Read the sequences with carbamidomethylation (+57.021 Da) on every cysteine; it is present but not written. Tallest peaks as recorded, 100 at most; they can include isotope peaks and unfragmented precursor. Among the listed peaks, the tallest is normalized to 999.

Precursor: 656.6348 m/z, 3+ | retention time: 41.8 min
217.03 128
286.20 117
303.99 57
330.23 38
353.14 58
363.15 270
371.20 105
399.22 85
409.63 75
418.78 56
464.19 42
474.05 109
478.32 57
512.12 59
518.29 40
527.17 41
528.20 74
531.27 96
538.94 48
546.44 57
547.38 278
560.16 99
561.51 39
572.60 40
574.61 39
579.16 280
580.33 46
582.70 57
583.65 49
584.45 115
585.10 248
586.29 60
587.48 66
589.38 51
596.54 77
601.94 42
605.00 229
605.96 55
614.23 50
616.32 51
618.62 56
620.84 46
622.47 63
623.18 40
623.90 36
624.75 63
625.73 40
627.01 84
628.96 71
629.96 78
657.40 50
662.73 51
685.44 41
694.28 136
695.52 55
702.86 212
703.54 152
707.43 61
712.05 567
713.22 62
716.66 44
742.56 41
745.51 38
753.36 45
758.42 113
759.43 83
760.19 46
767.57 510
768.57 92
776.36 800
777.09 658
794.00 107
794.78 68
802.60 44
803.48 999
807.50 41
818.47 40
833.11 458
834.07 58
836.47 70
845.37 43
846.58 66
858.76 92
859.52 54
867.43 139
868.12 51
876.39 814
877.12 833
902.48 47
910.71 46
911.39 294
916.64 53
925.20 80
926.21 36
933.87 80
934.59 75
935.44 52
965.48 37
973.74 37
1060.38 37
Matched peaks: 803.48 b14++, 876.39 y15++, 776.36 y13++, 712.05 y12++, 833.11 y14++, 911.39 b16++, 579.16 y5, 547.38 y9++, 363.15 y3, 605.00 y10++, 702.86 y12-H2O++, 867.43 y15-H2O++, 217.03 b2, 286.20 b3-H2O, 399.22 b4-H2O, 933.87 y16++, 836.47 y7, 707.43 y6, 303.99 b3, 478.32 y4, 580.33 y5 isotope, 965.48 y8
Best match: TDSIEVDDKEEKTDSKE, confident, 99%
Elemental formula: C79H130N20O38; Calculated mass: 1966.8855 Da; Error: -1.5 ppm; Matched intensity: 47%; Bonds covered: 14 of 16; Protein: CUE domain-containing protein 5 (SPBC16E9.02c, O14319); Species: Schizosaccharomyces pombe; Observed mass: 1966.883 Da; Stretches of unproven order: V6-D7, S15-K16

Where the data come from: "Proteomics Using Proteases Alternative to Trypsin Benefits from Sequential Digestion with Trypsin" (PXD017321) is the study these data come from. Origin (species): Schizosaccharomyces pombe OY26. Conditions of this sample: strain: oy26; material: whole cell lysate; extract: in-gel digest with GluC. Digestion was done with Glu-C. Tandem mass spectra were obtained on LTQ Orbitrap Elite by means of CID fragmentation. Fragment tolerance: 0.5 m/z.